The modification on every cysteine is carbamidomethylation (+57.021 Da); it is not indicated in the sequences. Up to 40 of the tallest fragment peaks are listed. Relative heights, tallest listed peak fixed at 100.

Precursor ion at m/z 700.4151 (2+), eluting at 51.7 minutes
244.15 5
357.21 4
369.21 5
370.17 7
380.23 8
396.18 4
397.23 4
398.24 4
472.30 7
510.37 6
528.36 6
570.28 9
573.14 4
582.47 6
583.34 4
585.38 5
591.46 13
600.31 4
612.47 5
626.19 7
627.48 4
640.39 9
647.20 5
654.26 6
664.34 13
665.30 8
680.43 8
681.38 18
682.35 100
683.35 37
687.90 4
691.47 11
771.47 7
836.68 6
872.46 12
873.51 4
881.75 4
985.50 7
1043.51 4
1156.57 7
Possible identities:
#1 ISTLLTWLDLPK (almost certain)
Modifications: none | Chemical formula: C67H110N14O18 | Theoretical neutral mass: 1398.8123 Da | Precursor mass error: +2.4 ppm | Backbone bonds with an ion: 8 of 11 | Source protein: Ectonucleotide pyrophosphatase/phosphodiesterase family member 3 (ENPP3, F7CLE3) | Residues: 299-310 | Order not shown by the fragments: I1-S2, T3-L4, P11-K12
What each peak is:
244.15 5 y2
357.21 4 y3
369.21 5 unassigned
370.17 7 unassigned
380.23 8 unassigned
396.18 4 unassigned
397.23 4 unassigned
398.24 4 unassigned
472.30 7 y4
510.37 6 b5-H2O
528.36 6 b5
570.28 9 unassigned
573.14 4 unassigned
582.47 6 unassigned
583.34 4 unassigned
585.38 5 y5
591.46 13 y10-H2O++
600.31 4 y10++
612.47 5 unassigned
626.19 7 unassigned
627.48 4 unassigned
640.39 9 unassigned
647.20 5 unassigned
654.26 6 unassigned
664.34 13 unassigned
665.30 8 unassigned
680.43 8 unassigned
681.38 18 unassigned
682.35 100 unassigned
683.35 37 unassigned
687.90 4 unassigned
691.47 11 precursor-H2O++
771.47 7 y6
836.68 6 unassigned
872.46 12 y7
873.51 4 y7 iso1
881.75 4 unassigned
985.50 7 y8
1043.51 4 b9
1156.57 7 b10

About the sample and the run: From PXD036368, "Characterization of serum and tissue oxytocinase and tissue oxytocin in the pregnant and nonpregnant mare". Material from Equus caballus was analysed. The protease used was trypsin. Instrument = Orbitrap Fusion. Fragment tolerance: 0.5 m/z.